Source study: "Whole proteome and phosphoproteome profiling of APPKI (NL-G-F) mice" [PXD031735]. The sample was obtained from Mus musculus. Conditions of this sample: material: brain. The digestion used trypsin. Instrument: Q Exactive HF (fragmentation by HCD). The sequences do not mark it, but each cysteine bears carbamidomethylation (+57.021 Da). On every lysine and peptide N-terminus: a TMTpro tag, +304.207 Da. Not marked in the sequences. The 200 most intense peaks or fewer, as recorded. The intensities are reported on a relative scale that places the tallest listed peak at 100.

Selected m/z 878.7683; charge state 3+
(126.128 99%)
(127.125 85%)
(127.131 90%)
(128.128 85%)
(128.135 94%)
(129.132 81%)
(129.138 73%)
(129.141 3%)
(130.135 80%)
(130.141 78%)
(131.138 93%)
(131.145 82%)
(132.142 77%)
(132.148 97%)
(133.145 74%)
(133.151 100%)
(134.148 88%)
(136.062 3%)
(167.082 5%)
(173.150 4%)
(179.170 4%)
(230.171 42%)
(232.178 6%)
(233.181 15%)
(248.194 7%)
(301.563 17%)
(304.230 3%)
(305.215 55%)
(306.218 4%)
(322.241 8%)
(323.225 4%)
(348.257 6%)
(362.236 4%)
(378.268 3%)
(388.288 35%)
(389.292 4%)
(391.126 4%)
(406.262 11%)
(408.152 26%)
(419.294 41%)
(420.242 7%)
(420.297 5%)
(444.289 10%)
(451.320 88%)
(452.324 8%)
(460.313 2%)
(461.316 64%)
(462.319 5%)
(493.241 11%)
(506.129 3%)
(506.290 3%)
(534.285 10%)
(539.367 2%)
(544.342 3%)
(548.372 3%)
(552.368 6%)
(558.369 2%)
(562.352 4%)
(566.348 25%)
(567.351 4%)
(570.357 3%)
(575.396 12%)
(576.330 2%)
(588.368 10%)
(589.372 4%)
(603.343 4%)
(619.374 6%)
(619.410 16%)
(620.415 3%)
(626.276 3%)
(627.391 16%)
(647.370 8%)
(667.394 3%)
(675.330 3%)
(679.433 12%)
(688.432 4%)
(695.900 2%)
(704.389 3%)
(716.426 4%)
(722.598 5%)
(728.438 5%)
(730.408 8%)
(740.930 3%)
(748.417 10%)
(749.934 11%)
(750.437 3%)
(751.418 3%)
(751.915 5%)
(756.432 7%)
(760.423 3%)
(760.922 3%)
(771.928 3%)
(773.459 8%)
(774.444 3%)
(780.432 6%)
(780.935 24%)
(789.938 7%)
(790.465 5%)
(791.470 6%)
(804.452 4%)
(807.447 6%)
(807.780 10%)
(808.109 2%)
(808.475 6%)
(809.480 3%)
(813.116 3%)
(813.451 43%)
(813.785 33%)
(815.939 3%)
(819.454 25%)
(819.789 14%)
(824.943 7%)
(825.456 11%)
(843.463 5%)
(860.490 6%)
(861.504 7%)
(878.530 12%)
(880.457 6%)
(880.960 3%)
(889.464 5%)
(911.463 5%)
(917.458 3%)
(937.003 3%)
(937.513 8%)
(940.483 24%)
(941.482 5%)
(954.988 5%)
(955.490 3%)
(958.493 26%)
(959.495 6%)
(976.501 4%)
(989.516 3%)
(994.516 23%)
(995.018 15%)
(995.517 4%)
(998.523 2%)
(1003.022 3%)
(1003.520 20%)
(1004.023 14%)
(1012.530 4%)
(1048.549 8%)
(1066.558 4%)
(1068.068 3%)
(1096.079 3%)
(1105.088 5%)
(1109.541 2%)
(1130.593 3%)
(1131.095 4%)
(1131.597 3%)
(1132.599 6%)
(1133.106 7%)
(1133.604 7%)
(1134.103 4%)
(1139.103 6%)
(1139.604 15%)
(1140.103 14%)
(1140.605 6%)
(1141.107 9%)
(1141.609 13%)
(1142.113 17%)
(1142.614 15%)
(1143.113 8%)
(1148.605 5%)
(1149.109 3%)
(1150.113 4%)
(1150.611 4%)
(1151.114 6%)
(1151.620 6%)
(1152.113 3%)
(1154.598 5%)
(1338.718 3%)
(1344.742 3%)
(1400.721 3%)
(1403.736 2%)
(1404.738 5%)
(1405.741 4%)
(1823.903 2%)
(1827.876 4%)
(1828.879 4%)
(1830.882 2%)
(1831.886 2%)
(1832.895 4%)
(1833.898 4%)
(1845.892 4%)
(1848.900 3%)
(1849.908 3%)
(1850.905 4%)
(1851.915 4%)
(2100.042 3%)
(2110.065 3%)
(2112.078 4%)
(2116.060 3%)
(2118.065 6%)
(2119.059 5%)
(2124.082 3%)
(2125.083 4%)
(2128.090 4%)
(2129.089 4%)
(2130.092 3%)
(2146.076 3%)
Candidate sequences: {"RPS[Phospho]ES[Phospho]DKEEELDK": "99%"}
Calculated monoisotopic mass: 2633.2808 Da | Mass error: +0.8 ppm | Intensity explained: 59% | Bond coverage: 10 of 12 | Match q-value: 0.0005
Fragment annotation: 451.32 y(1), 566.35 y(2), 679.43 y(3), 808.48 y(4), 937.51 y(5), 1066.56 y(6), 749.93 y(7)^2+, 807.45 y(8)^2+, 461.32 b(1), 558.37 b(2), 790.47 y(4)-H2O, 1048.55 y(6)-H2O, 740.93 y(7)-H2O^2+, 627.39 b(3)-H3PO4, 756.43 b(4)-H3PO4, 305.22 intact tag, 126.13 tag reporter, 127.13 tag reporter, 127.13 tag reporter, 128.13 tag reporter, 128.14 tag reporter, 129.13 tag reporter, 129.14 tag reporter, 129.14 tag reporter, 130.14 tag reporter, 130.14 tag reporter, 131.14 tag reporter, 131.15 tag reporter, 132.14 tag reporter, 132.15 tag reporter, 133.15 tag reporter, 133.15 tag reporter, 134.15 tag reporter, 306.22 intact tag 13C, 452.32 y(1) 13C, 462.32 b(1) 13C, 567.35 y(2) 13C, 750.44 y(7)^2+ 13C, 809.48 y(4) 13C